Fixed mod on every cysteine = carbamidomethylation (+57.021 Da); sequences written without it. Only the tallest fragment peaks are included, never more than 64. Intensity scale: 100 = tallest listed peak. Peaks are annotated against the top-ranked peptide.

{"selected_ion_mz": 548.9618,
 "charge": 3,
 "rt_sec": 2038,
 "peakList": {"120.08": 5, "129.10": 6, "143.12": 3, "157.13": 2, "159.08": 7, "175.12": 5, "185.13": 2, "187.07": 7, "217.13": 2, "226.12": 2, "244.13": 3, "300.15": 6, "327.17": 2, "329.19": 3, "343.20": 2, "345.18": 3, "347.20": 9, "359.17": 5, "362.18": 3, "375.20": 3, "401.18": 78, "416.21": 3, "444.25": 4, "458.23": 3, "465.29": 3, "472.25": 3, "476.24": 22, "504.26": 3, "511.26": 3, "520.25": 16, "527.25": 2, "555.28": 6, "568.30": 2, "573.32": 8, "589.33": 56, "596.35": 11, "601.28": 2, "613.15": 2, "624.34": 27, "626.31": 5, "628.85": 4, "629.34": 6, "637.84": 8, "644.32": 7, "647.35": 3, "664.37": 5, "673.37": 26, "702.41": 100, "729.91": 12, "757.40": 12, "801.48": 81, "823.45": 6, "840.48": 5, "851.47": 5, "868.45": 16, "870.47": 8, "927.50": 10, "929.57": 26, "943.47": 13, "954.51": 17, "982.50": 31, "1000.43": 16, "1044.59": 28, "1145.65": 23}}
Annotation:
175.12  y1
347.20  y3
476.24  y4
589.33  y5
702.41  y6
801.48  y7
929.57  y8
465.29  y8++
1044.59  y9
1145.65  y10
573.32  y10++
637.84  y11++
673.37  y12++
729.91  y13++
187.07  b2
300.15  b3
601.28  b6
943.47  b9
329.19  y3-H2O
458.23  y4-H2O
343.20  y6-NH3++
628.85  y11-H2O++
159.08  a2
157.13  AL-CO internal
185.13  AL internal
244.13  DK internal
327.17  TDK-H2O internal
345.18  TDK internal
444.25  TDKV internal
629.34  y11-H2O++ M+1
Candidate: DALAETDKVILETAR
Est. probability: 99%
Mods: none
Molecular formula: C70H121N19O26
Monoisotopic mass: 1643.8730 Da
Mass error: -5.7 ppm
Cleavages seen: 12 of 14
Source protein: H(+)-transporting two-sector ATPase (PPAR00522_LOCUS7494, A0A6U0VAK8)
Protein positions: 490-504
Measured neutral mass: 1643.864 Da
Residues the ladder does not order: D1-A2, T13-A14

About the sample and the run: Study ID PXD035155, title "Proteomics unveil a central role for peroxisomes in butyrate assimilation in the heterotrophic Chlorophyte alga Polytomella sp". Sample from Polytomella sp. SAG 198.80. Enzyme: trypsin. Analysis was carried out on Q Exactive HF.